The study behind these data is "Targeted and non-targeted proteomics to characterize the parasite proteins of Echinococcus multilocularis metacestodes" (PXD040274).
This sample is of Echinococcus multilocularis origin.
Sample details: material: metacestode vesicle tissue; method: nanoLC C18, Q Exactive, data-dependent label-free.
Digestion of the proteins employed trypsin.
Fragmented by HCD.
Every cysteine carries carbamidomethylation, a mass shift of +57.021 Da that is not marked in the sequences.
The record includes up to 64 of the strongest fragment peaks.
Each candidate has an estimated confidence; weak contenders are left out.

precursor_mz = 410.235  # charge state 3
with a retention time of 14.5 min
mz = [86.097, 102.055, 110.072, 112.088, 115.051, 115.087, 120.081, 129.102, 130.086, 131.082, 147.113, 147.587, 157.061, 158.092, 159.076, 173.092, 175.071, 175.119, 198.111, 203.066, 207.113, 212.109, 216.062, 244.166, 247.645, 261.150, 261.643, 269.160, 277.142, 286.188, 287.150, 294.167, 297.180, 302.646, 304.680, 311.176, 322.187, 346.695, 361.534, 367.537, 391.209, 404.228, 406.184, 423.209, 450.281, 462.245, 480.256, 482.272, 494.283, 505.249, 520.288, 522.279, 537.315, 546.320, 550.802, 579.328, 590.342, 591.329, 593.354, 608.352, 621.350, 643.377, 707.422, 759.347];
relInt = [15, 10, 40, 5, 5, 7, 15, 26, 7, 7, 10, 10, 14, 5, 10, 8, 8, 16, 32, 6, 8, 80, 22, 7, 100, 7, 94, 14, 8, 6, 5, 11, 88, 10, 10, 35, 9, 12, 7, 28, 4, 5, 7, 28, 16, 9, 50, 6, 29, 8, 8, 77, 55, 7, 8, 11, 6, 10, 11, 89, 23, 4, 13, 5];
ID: HREVVASFRK
Probability: 99%
PTMs: none
Backbone bonds with an ion: 8 of 9
Order taken from the database: F8-R9
Identified fragments: b4^2+ (261.643), y5 (608.352), b3^2+ (212.109), b4 (522.279), y4 (537.315), imm H (110.072), b5^2+ (311.176), a4 (494.283), b3 (423.209), y1-H2O (129.102), b5 (621.350), y3 (450.281), imm F (120.081), y4^2+ (269.160), y6 (707.422), b6^2+ (346.695), b2 (294.167), a5 (593.354), b2^2+ (147.587), y1 (147.113), y5-NH3 (591.329), imm E (102.055), y5^2+ (304.680), internal AS (159.076), internal ASFR (462.245), b2-NH3 (277.142), y4-NH3 (520.288), b4-NH3 (505.249), y1-NH3 (130.086), internal AS-CO (131.082), y9^2+ (546.320), b3-NH3 (406.184), y2-NH3 (286.188), y5-H2O (590.342), p-H2O^3+ (404.228), imm R-NH3 (112.088), internal SFR (391.209)